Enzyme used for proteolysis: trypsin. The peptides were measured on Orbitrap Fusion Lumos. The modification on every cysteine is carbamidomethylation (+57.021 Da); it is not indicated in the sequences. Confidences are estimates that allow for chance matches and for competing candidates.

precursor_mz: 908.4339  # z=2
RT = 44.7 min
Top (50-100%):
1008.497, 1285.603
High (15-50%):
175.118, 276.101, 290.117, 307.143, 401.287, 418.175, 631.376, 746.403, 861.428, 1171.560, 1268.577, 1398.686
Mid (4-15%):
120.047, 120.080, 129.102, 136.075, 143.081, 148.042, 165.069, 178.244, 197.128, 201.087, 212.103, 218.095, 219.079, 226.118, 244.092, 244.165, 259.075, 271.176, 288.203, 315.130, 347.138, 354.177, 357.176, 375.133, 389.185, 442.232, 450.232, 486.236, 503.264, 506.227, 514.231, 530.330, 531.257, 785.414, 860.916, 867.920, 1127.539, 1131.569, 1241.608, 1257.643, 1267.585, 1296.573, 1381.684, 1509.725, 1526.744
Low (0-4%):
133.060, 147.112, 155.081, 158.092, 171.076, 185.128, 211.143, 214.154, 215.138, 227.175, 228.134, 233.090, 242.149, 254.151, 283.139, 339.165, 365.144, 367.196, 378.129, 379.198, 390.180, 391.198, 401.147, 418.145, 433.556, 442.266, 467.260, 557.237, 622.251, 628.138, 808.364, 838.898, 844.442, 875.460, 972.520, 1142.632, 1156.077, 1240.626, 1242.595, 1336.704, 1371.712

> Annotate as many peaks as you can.
175.118 [y1 +R], 288.203 [y2 +I], 401.287 [y3 +L], 530.330 [y4 +E], 631.376 [y5 +T], 746.403 [y6 +D], 861.428 [y7 +D], 1008.497 [y8 +F], 1171.560 [y9 +Y], 1285.603 [y10 +N], 1398.686 [y11 +I], 1526.744 [y12 +Q], 143.081 [b2 +AA], 290.117 [b3 +M[+15.9949]], 418.175 [b4 +Q], 531.257 [b5 +I], 808.364 [b7 +NY], 158.092 [y1-NH3], 271.176 [y2-NH3], 1267.585 [y10-H2O], 1268.577 [y10-NH3], 1509.725 [y12-NH3], 226.118 [b3-CH4SO], 354.177 [b4-CH4SO], 401.147 [b4-NH3], 467.260 [b5-CH4SO], 514.231 [b5-NH3], 390.180 [a4], 503.264 [a5], 214.154 [int. QI-CO], 219.079 [int. AM[+15.9949]], 227.175 [int. LI], 228.134 [int. IN], 242.149 [int. QI], 276.101 [int. M[+15.9949]Q], 347.138 [int. AM[+15.9949]Q], 378.129 [int. FDD], 389.185 [int. M[+15.9949]QI], 391.198 [int. INY], 120.080 [imm F], 136.075 [imm Y]

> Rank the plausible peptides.
* AAM[+15.9949]QINYFDDTELIR, 0.99

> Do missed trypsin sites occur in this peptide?
Count: 0.

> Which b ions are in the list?
b2, b3, b4, b5 and b7.